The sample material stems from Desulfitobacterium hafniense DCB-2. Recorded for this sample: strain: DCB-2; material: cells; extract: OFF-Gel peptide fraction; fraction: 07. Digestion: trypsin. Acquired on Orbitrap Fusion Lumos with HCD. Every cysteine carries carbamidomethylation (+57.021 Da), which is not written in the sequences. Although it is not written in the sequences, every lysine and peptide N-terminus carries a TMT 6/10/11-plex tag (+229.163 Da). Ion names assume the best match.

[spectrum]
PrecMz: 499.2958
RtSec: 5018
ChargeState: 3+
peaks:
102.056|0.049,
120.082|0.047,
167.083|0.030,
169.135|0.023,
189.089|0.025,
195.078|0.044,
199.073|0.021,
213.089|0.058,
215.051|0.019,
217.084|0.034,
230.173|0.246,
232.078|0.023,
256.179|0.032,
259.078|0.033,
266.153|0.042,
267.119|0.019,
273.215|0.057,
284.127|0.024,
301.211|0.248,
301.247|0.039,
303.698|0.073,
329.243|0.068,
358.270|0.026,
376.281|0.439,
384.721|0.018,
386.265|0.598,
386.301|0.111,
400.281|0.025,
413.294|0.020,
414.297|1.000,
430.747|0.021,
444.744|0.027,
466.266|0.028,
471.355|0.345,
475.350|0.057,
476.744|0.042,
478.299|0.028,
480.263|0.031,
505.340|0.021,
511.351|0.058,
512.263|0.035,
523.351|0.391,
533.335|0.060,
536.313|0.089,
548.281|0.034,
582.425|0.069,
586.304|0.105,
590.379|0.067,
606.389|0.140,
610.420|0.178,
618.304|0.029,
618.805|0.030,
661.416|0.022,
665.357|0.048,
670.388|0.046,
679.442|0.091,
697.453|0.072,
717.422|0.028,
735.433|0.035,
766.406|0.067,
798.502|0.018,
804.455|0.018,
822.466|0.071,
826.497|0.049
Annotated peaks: b2 at 414.297, y1 at 376.281, y2 at 523.351, b1 at 301.211, cleaved tag at 230.173, b4 at 610.420, y3-CH4SO at 606.389, a2 at 386.301, b5-H2O at 679.442, b5 at 697.453, y5-CH4SO at 822.466, a4 at 582.425, b3 at 511.351, a1 at 273.215, imm(E) at 102.056, b6 at 826.497, imm(F) at 120.082, y3 at 670.388, y4-CH4SO at 735.433, int(SE) at 217.084, y1-H2O at 358.270, int(SE-CO) at 189.089, int(SE-H2O) at 199.073, y2-H2O at 505.340, a6 at 798.502
Best match: AIPVSEM[+15.9949]FK
Confidence: firm, 99%
Alternatives: nothing close
Mods: oxidation on M7
Bonds covered: 8 of 8
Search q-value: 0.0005
Protein: ABC transporter substrate-binding protein (Dhaf_1947, B8FR72)
Termini: one end was not made by the enzyme
Order not shown by the fragments: none